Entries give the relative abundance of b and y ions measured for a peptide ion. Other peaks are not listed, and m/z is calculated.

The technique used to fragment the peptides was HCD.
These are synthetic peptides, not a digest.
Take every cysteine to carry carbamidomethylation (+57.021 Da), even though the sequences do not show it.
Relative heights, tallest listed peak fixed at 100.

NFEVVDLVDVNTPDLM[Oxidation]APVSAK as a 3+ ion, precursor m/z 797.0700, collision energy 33
-----
391.161=100 b3
262.119=71 b2
147.113=67 y1
1044.539=50 y10
490.230=39 b4
218.150=18 y2
-----

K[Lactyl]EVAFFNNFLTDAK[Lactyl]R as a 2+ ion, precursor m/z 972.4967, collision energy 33
-----
330.166=100 b2
1297.654=99 y10
429.234=85 b3
1444.722=72 y11
1150.585=64 y9
446.272=63 y3
1515.759=61 y12
662.347=38 y5
775.431=35 y6
1036.542=33 y8
922.499=32 y7
175.119=29 y1
1614.828=24 y13
500.271=20 b4
561.299=18 y4
375.235=11 y2
1498.721=10 b12
1743.870=4 y14
908.451=3 b7
647.340=3 b5
-----

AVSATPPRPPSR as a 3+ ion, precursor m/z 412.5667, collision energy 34
-----
533.294=100 y10^2+
403.735=28 y7^2+
175.119=24 y1
456.257=17 y4
171.113=15 b2
454.259=10 y8^2+
489.778=9 y9^2+
806.463=6 y7
355.209=4 y6^2+
709.410=3 y6
582.828=3 y11^2+
258.145=2 b3
262.151=1 y2
359.204=1 y3
329.182=1 b4
228.632=1 y4^2+
-----

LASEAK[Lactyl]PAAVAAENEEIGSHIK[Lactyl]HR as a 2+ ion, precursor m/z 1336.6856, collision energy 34
-----
1662.819=100 y14
1001.011=83 y18^2+
906.490=66 y7
1591.782=62 y13
512.294=44 y3
1148.617=43 y9
1019.574=42 y8
672.356=35 b6
1520.745=34 y12
175.119=34 y1
1832.925=34 y16
401.203=31 b4
1761.888=30 y15
1101.069=29 y19^2+
1391.703=28 y11
625.378=26 y4
272.160=23 b3
849.469=22 y6
472.240=22 b5
312.178=20 y2
916.966=17 y16^2+
-----

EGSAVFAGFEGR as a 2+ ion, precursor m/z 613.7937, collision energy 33
-----
783.378=100 y7
636.310=41 y6
565.273=34 y5
882.447=28 y8
175.119=13 y1
345.140=10 b4
953.484=9 y9
232.140=8 y2
274.103=7 b3
187.071=5 b2
1040.516=4 y10
361.183=4 y3
508.251=3 y4
444.209=2 b5
1097.537=1 y11
-----

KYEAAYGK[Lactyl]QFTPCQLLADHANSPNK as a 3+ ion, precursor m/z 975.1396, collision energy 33
-----
953.444=100 y9
767.379=78 y7
1066.528=77 y10
1359.658=58 b11
882.406=58 y8
1111.542=55 b9
726.346=54 b6
358.208=50 y3
492.245=47 b4
1258.610=46 b10
983.483=45 b8
630.321=42 y6
1179.612=42 y11
445.241=36 y4
147.113=34 y1
421.208=33 b3
559.283=30 y5
563.282=25 b5
477.225=19 y9^2+
384.193=17 y7^2+
629.809=15 b10^2+
292.166=15 b2
261.156=12 y2
680.333=11 b11^2+
-----

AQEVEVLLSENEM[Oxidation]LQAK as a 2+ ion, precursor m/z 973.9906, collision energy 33
-----
200.103=100 b2
1178.572=92 y10
1065.488=90 y9
329.146=90 b3
557.257=46 b5
428.214=34 b4
1291.656=33 y11
1519.767=28 y13
1390.725=28 y12
346.208=27 y3
459.293=23 y4
656.325=22 b6
147.113=22 y1
218.150=22 y2
606.328=21 y5
-----

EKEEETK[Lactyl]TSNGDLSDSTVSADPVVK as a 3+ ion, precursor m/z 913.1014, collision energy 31
-----
442.302=100 y4
715.398=75 y7
258.145=40 b2
814.467=38 y8
173.128=36 y3^2+
147.113=34 y1
868.379=32 b15^2+
1204.606=28 y12
710.807=23 b12^2+
1117.573=19 y11
915.515=19 y9
458.261=18 y9^2+
1047.484=16 b8
323.140=15 b5^2+
246.181=15 y2
767.349=14 b13^2+
516.230=9 b4
1002.547=9 y10
628.366=7 y6
557.329=7 y5
1420.607=7 b12
1620.724=6 b14
1317.690=4 y13
645.273=4 b5
1533.692=3 b13
407.737=3 y8^2+
1296.096=2 b24^2+
358.203=2 y7^2+
387.187=1 b3
559.290=1 y11^2+
946.436=1 b7
-----

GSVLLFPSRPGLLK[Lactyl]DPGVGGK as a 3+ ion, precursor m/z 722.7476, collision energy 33
-----
514.298=100 y6
775.438=48 y15^2+
848.973=38 y16^2+
261.156=31 y3
244.129=23 b3
905.515=19 y17^2+
357.213=15 b4
962.057=6 y18^2+
147.113=6 y1
204.134=5 y2
1209.684=4 y12
360.224=4 y4
629.325=4 y7
417.246=4 y5
470.297=4 b5
1549.870=3 y15
829.441=2 y8
617.366=2 b6
726.912=2 y14^2+
1452.817=1 y14
145.061=1 b2
942.525=1 y9
-----